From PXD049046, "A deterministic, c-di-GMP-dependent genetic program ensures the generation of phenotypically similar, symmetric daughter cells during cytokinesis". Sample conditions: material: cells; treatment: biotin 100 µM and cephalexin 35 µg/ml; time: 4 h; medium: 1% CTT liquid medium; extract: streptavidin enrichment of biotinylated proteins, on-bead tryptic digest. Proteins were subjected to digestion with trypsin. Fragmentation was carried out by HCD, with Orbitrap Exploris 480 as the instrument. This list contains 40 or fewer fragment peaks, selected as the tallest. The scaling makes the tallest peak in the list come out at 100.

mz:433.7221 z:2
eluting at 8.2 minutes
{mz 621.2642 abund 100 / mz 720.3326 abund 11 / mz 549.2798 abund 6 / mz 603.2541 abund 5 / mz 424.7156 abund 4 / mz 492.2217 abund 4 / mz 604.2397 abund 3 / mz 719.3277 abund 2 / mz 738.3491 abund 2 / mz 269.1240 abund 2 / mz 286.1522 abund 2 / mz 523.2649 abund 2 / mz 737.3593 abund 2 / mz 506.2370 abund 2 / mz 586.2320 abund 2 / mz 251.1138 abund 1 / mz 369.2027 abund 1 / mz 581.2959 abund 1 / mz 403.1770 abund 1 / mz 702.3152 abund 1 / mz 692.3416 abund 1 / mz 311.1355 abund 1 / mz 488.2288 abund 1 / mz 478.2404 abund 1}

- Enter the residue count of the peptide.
  A total of 7 residues.

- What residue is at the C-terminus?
  That is lysine (K).

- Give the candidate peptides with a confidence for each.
  1) ERGYDVK, probability 99%

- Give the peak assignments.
  269.1240  b2-NH3
286.1522  b2
311.1355  b5²⁺
369.2027  y6²⁺
424.7156  p-H2O²⁺
478.2404  a4
488.2288  b4-H2O
492.2217  int RGYD
506.2370  b4
581.2959  y5
603.2541  b5-H2O
604.2397  b5-NH3
621.2642  b5
692.3416  a6
720.3326  b6

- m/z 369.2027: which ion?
  The ion observed at m/z 369.2027 is y6²⁺. It represents the last 6 residues (RGYDVK), charge 2+.

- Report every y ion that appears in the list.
  y5 and y6.

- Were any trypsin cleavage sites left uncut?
  Yes: after R2 (1 in all).

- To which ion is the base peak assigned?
  m/z 621.2642 is identified as b5, representing the first 5 residues (ERGYD), charge 1+.